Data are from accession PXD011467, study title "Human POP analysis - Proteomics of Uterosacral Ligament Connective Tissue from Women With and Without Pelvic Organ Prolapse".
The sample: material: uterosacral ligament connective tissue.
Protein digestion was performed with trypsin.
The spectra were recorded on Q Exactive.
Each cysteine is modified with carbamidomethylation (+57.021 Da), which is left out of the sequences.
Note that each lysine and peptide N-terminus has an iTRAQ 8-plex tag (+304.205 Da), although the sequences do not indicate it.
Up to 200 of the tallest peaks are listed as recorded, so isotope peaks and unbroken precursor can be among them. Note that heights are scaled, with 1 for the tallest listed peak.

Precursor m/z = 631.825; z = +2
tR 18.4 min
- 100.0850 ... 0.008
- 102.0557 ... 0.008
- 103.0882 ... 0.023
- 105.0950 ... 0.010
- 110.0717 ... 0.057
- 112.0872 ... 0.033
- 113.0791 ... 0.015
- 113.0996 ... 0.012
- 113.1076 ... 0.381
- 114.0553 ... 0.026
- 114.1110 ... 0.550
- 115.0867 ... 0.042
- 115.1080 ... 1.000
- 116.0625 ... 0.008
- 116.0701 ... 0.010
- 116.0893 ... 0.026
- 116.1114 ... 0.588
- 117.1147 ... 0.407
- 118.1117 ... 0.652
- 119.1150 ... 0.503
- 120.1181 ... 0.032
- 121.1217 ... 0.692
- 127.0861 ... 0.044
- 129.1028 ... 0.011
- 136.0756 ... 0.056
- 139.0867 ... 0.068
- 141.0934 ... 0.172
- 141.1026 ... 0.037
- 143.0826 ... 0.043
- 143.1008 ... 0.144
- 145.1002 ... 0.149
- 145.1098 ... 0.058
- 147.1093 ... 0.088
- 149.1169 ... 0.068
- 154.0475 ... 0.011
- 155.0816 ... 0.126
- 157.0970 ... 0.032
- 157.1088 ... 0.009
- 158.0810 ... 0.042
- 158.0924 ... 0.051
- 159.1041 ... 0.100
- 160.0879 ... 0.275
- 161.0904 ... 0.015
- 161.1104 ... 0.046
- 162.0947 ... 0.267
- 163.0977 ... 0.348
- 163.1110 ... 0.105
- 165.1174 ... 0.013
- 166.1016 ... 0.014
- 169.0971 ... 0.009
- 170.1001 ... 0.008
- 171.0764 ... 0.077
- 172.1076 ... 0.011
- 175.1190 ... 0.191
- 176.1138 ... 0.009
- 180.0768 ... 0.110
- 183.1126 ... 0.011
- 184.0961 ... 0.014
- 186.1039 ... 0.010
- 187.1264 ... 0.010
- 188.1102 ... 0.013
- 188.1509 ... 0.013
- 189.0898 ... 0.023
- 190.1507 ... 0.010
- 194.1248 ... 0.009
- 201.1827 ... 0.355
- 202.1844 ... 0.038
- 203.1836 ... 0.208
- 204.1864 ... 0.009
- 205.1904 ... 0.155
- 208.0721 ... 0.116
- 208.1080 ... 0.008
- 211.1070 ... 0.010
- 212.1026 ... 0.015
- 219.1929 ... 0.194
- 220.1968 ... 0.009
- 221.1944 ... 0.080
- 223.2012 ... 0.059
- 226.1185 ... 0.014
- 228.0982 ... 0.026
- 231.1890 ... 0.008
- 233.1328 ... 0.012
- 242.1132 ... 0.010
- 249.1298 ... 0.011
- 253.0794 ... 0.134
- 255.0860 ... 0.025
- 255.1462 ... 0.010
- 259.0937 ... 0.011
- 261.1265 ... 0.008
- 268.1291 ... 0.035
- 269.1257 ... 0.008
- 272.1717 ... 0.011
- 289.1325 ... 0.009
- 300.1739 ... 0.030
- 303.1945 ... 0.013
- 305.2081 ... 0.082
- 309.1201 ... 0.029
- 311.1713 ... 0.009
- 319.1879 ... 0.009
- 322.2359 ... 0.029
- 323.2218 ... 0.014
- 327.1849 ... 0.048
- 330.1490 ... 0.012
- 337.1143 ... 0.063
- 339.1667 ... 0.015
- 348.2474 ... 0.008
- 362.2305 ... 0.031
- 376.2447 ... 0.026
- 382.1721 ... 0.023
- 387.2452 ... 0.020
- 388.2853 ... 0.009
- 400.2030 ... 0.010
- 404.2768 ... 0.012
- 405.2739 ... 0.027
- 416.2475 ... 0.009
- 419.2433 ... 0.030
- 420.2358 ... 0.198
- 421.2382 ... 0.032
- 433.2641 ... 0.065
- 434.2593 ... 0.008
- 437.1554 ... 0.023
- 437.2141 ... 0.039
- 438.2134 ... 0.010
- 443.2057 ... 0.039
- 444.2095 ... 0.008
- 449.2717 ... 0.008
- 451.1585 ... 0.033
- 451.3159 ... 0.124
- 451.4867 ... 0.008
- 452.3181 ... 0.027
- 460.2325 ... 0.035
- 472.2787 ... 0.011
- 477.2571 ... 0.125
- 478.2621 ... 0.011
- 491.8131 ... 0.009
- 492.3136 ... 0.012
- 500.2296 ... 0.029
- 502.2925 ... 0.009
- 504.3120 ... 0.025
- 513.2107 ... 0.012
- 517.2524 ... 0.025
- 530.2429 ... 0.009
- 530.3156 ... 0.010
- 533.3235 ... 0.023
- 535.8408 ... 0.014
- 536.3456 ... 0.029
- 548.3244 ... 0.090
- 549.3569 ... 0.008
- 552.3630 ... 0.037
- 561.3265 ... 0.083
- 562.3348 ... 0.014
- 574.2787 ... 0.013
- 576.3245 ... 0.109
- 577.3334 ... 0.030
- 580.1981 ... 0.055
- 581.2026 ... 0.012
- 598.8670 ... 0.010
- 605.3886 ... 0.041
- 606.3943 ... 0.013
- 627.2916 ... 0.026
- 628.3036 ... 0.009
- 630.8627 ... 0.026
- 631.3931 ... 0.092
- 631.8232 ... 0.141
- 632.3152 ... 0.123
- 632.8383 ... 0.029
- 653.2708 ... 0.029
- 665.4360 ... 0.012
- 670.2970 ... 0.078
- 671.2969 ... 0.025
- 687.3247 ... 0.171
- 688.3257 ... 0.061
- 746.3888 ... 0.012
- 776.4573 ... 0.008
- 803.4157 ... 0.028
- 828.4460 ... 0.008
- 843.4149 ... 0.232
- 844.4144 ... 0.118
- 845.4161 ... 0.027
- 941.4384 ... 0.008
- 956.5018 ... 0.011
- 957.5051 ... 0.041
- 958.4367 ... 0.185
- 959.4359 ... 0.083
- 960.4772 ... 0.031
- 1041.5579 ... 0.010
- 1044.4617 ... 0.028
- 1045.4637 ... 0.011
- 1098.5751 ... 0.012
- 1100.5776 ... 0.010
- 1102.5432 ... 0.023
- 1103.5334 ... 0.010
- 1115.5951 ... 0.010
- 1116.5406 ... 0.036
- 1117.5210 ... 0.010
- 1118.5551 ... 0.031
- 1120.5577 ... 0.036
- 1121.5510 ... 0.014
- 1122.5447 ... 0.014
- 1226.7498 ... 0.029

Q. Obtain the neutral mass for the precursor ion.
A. Neutral mass = 2 × (m/z − 1.00728) = 1261.635 Da.

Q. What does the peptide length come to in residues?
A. A total of 10 residues.

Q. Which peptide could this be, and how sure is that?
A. DGVP(+15.99)GGPGMR (confidence 0.90)

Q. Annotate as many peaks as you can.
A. 115.1080 [reporter ion]; 121.1217 [reporter ion]; 118.1117 [reporter ion]; 116.1114 [reporter ion]; 114.1110 [reporter ion]; 119.1150 [reporter ion]; 117.1147 [reporter ion]; 113.1076 [reporter ion]; 843.4149 [y9]; 420.2358 [b1]; 175.1190 [y1]; 687.3247 [y7]; 631.8232 [precursor(2+)]; 477.2571 [b2]; 844.4144 [y9 13C]; 576.3245 [b3]; 548.3244 [a3]; 670.2970 [y7-NH3]; 688.3257 [y7 13C]; 158.0924 [y1-NH3]; 957.5051 [b8]; 443.2057 [y4-NH3]; 460.2325 [y4]; 112.0872 [imm R-NH3]; 120.1181 [reporter ion]; 421.2382 [b1 13C]; 577.3334 [b3 13C]; 500.2296 [y5-NH3]; 803.4157 [b6]; 845.4161 [y9 13C2]; 228.0982 [internal P(+15.99)GG]; 671.2969 [y7-NH3 13C]; 517.2524 [y5]; 382.1721 [internal P(+15.99)GGPG]; 212.1026 [internal GGP]; 574.2787 [y6]; 513.2107 [internal P(+15.99)GGPGM]; 746.3888 [b5]; 478.2621 [b2 13C]; 157.1088 [y1-H2O]; 289.1325 [y2-NH3]; 444.2095 [y4-NH3 13C]; 269.1257 [internal GGPG]; 449.2717 [a2]

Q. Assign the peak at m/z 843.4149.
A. m/z 843.4149 is assigned as y9, that is, the last 9 residues (GVPGGPGMR), charge 1+.

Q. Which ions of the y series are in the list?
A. y1, y4, y5, y6, y7 and y9.